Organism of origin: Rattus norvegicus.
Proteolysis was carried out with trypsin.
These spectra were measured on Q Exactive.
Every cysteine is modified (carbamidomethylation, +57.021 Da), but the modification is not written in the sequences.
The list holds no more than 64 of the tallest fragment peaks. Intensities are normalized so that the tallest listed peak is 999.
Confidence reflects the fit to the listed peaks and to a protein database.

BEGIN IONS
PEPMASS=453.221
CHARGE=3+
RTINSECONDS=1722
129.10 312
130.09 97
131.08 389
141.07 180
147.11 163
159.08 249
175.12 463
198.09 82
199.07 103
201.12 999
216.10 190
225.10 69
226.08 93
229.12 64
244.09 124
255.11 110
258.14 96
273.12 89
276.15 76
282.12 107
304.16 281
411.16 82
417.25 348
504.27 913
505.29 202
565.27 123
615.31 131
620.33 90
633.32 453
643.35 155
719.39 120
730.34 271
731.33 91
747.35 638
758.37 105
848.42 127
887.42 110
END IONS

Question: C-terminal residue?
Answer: Lysine (K)

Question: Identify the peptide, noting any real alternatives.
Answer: {"DLGSHEVSKEEK": "99%"}

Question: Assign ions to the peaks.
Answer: y1 = 147.11 | y2 = 276.15 | y5 = 620.33 | y6 = 719.39 | y7 = 848.42 | y10(2+) = 565.27 | b2 = 229.12 | y1-H2O = 129.10 | y1-NH3 = 130.09 | a2 = 201.12 | a3 = 258.14 | int(GSH) = 282.12 | int(GSHE) = 411.16

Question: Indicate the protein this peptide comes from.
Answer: von Willebrand factor A domain-containing protein 5A (Vwa5a, Q75WE7), residues 558 to 569; the same sequence is also encoded elsewhere (other genes: 1).